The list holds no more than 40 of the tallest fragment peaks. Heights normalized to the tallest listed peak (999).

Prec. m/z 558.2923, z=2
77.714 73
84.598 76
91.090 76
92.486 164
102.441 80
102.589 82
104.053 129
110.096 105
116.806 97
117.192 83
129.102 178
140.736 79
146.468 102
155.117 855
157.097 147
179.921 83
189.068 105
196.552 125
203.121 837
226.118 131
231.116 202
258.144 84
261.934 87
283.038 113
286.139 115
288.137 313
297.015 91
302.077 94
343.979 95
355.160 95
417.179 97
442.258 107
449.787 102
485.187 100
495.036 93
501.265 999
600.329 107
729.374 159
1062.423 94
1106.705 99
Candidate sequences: {"VMGVEVPQEK": 0.99}
Modifications: none
Precursor mass error: +0.7 ppm
Intensity explained: 54%
Backbone bonds with an ion: 5 of 9
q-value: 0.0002
Source protein: glutathione transferase (gstt1b, A0A671UWT7)
Protein positions: 123-132
Observed mass: 1114.570 Da
Interpreted peaks:
- 501.265: y4+
- 600.329: y5+
- 729.374: y6+
- 231.116: b2+
- 288.137: b3+
- 129.102: y1-H2O+
- 258.144: y2-H2O+
- 203.121: a2+
- 157.097: internal-GV
- 189.068: internal-MG
- 226.118: internal-PQ
- 286.139: internal-GVE
- 355.160: internal-PQE
- 417.179: internal-MGVE
- 104.053: imm(M)

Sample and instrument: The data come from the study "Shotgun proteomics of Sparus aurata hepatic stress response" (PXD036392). Species sampled: Sparus aurata. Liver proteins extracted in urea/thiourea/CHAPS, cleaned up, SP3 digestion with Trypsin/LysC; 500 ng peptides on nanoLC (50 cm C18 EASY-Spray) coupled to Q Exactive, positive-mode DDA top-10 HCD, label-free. Proteins were subjected to digestion with trypsin. Spectra from Q Exactive.